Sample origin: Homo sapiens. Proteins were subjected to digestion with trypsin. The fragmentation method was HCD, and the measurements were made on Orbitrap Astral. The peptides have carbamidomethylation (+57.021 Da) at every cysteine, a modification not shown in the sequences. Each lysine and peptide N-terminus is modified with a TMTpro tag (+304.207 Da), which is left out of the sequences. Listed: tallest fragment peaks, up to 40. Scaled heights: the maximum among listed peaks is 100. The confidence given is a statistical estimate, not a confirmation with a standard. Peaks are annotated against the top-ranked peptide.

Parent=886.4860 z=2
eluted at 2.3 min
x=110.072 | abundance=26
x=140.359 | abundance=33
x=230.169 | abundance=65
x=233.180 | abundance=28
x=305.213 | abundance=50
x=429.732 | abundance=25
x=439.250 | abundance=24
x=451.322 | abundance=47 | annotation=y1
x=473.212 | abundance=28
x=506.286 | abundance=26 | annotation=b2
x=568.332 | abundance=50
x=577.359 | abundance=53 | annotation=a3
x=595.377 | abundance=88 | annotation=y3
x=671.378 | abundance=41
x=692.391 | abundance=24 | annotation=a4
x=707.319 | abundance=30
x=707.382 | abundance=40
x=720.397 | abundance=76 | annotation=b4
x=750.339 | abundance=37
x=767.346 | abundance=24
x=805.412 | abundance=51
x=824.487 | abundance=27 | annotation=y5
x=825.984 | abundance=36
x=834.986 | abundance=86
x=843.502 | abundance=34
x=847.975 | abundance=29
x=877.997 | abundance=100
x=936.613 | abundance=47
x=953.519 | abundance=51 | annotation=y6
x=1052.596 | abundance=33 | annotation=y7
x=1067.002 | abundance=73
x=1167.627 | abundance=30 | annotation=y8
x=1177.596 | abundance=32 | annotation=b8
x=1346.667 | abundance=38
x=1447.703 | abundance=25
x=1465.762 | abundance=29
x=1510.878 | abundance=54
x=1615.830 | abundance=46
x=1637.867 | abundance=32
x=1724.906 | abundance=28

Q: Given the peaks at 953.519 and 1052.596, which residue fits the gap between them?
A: Spacing 99.077 -> valine (V), residue mass 99.068.

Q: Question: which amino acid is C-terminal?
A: K = lysine.

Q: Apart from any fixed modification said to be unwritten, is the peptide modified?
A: None to report.

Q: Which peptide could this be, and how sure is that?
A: SNVDVETQSGK
Reliability: 99%
Other possibilities: n/a